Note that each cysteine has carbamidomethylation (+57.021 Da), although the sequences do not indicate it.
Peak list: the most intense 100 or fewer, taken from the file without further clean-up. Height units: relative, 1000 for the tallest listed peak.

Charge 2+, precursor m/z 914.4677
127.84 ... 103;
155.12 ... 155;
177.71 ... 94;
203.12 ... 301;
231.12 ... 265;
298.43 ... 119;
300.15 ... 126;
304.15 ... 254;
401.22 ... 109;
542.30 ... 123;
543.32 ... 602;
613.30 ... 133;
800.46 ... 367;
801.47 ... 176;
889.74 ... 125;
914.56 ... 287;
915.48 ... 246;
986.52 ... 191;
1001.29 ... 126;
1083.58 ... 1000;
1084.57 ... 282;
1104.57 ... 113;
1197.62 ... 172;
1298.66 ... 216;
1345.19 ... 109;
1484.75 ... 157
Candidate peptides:
  VMLGETNPADSK[Acetyl]PGTIR 0.99
PTMs: acetylation on K12
Chemical formula: C77H130N22O27S
Precursor error: +0.7 ppm
Intensity explained: 66%
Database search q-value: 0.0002
Residues the ladder does not order: V1-M2, A9-D10, S11-K12, P13-R17
Fragment ions: 1083.58 -> y10, 543.32 -> y5, 800.46 -> y7, 203.12 -> a2, 231.12 -> b2, 1298.66 -> y12, 986.52 -> y9, 801.47 -> y7 isotope, 1197.62 -> y11, 1484.75 -> y14, 613.30 -> b6-H2O, 300.15 -> internal-LGE, 542.30 -> y10²⁺, 401.22 -> b4

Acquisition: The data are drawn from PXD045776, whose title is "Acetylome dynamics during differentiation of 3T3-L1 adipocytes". Sample from Mus musculus. Urea lysis, reduction, alkylation, trypsin digestion; acetyl-lysine peptide immunoaffinity enrichment (PTMScan kit); label-free nano-LC (C18, 170 min gradient) on Q Exactive HF, positive mode, data-dependent top 10 acquisition. Sample conditions: strain: 3T3-L1; material: differentiating adipocyte cells; extract: acetyl-lysine peptide immunoaffinity enrichment. Peptides were produced with trypsin as the protease. Acquisition instrument: Q Exactive HF.